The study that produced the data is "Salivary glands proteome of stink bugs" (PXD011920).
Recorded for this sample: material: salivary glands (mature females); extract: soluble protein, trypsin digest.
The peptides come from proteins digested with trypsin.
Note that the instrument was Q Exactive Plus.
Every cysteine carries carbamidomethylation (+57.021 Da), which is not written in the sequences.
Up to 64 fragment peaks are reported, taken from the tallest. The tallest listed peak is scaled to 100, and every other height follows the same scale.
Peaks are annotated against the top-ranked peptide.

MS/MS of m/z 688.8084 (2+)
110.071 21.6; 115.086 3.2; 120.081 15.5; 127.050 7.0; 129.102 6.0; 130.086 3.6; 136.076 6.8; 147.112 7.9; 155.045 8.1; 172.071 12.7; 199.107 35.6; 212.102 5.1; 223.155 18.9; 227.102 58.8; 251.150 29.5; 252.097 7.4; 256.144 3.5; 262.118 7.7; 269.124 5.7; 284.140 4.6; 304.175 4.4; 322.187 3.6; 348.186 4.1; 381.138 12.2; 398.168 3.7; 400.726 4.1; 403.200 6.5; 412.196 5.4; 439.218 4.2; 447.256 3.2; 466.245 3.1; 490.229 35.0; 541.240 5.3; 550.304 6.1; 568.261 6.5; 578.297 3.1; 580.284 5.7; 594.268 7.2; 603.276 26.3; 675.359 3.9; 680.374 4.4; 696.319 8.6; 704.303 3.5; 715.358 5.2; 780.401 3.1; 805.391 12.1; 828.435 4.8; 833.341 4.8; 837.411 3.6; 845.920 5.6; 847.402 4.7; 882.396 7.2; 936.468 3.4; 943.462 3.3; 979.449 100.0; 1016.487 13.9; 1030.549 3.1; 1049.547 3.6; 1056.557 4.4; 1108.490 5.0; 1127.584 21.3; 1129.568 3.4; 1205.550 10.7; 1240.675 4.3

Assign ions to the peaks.
129.102: y1-H2O+, 130.086: y1-NH3+, 136.076: Imm-Y, 147.112: y1+, 155.045: b2-NH3+, 172.071: b2+, 199.107: int PE-CO, 212.102: int NP, 227.102: int PE, 252.097: b3-NH3+, 256.144: int PW-CO, 269.124: b3+, 284.140: int PW, 381.138: b4-NH3+, 398.168: b4+, 412.196: int PWQ, 439.218: y3+, 490.229: y7++, 541.240: int EPWQ, 568.261: y4+, 594.268: y9-H2O++, 603.276: y9++, 696.319: y5+, 704.303: int PWQEY, 833.341: int PWQEYE, 882.396: y6+, 979.449: y7+, 1108.490: y8+, 1205.550: y9+

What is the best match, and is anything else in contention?
GNPEPWQEYEK
Est. probability: 99%
Other contenders: nothing close

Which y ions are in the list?
y1, y3, y4, y5, y6, y7, y8 and y9.

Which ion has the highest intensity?
The peak at m/z 979.449 is y7+: the last 7 residues (PWQEYEK), charge 1+.

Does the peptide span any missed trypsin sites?
No, none.

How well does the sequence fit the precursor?
m/z (calc) = 688.8095; error = -1.6 ppm.